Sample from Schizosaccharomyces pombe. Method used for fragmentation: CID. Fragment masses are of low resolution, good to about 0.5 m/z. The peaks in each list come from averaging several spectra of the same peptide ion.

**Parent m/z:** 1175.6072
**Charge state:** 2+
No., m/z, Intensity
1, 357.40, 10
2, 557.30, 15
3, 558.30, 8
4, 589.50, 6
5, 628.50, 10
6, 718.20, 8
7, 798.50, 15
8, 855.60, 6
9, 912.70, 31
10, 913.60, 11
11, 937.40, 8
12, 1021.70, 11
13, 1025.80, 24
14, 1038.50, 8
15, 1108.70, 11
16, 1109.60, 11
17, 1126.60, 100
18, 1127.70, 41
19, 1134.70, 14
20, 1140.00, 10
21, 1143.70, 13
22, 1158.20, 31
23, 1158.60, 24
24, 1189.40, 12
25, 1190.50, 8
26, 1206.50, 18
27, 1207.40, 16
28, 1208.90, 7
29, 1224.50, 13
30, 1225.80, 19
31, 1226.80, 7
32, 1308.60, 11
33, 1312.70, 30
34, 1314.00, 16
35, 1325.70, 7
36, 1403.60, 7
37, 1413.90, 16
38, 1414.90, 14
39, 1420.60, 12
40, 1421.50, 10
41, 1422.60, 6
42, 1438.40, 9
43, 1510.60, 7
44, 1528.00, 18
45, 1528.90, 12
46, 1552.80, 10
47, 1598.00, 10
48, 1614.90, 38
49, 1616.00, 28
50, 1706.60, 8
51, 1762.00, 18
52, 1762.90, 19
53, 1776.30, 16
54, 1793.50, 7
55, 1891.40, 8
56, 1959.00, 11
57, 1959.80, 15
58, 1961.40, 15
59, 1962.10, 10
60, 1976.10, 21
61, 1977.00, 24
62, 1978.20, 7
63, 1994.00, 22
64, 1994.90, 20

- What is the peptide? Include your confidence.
  * M[+15.9949]NQAQFSNTSVTLNGLATVLPK | 99%

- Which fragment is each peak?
  1126.60: y11 | 1127.70: y11 13C | 1614.90: y16 | 912.70: y9 | 1312.70: y13 | 1616.00: y16 13C | 1025.80: y10 | 1994.00: b19 | 1976.10: b19-H2O | 1994.90: b19 13C | 1225.80: y12 | 1762.90: y17 13C | 1206.50: b11-H2O | 1528.00: y15 | 1762.00: y17 | 1413.90: y14 | 1207.40: b11-H2O 13C | 798.50: y8 | 557.30: y5 | 1414.90: y14 13C | 1224.50: b11 | 1420.60: b13-H2O | 1528.90: y15 13C | 1108.70: y11-H2O or b10-NH3 | 1308.60: b12-NH3 | 913.60: y9 13C | 628.50: y6 | 1552.80: b14 | 357.40: y3 | 1421.50: b13-H2O 13C | 1598.00: y16-NH3 | 1038.50: b9 | 718.20: b6-H2O | 937.40: b8 | 1325.70: b12 | 1226.80: y12 13C | 1208.90: y12-NH3 | 589.50: b5

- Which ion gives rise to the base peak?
  Peak at m/z 1126.60, assigned y11: the last 11 residues (TLNGLATVLPK), charge 1+.

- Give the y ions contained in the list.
  y3, y5, y6, y8, y9, y10, y11, y12, y13, y14, y15, y16 and y17.

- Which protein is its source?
  Pyridoxamine 5'-phosphate oxidase C1952.08c homolog (SPAC1952.08c, Q9UUK0), residues 107 to 128.